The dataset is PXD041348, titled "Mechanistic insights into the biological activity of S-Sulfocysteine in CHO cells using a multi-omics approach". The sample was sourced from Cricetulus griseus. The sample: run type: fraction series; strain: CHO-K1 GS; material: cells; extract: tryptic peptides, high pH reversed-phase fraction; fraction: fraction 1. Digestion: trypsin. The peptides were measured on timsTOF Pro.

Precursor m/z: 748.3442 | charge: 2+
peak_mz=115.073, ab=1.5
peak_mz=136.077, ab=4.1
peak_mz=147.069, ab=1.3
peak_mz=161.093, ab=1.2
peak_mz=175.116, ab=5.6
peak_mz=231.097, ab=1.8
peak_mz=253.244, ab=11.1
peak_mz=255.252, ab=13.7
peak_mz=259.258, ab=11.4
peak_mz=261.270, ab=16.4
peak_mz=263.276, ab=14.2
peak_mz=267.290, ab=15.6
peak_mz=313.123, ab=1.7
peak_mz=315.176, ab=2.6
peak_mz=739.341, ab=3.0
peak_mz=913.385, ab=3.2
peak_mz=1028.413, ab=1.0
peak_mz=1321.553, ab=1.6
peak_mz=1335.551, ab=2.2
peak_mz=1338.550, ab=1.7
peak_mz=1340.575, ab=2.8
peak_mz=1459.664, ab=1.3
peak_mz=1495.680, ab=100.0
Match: (+304.21)-YDSSSTSSSDR
Match confidence: highly likely, 90%
Elemental formula: C53[13C]7H95N15[15N]2O27
Precursor error: -1.4 ppm
Explained intensity: 54%
Bonds covered: 3 of 10
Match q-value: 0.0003
Interpreted peaks:
136.077  Imm-Y
175.116  y1
739.341  p-H2O++
913.385  y9
1028.413  y10
1321.553  b10
1495.680  p